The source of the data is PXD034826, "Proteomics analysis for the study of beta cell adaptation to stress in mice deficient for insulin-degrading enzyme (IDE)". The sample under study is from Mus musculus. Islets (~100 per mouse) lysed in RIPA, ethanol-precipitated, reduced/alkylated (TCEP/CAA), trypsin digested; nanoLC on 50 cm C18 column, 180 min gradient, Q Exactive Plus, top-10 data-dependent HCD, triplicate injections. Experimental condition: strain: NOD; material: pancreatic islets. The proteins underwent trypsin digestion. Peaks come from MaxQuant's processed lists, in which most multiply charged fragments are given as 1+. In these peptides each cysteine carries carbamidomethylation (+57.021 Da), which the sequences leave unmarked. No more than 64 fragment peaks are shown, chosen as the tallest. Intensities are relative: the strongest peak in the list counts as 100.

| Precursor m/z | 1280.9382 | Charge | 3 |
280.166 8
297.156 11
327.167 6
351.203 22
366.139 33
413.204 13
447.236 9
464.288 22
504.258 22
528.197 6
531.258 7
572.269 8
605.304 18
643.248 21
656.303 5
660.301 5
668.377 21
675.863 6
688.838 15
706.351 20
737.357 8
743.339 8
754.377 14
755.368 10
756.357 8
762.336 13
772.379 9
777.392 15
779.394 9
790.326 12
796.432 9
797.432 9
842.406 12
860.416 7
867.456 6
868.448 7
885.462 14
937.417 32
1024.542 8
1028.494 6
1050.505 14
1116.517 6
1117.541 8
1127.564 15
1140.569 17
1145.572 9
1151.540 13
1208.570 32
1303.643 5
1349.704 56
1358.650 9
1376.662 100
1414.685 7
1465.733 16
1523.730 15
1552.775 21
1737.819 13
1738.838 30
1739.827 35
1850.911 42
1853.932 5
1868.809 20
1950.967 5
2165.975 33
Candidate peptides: no peptide assigned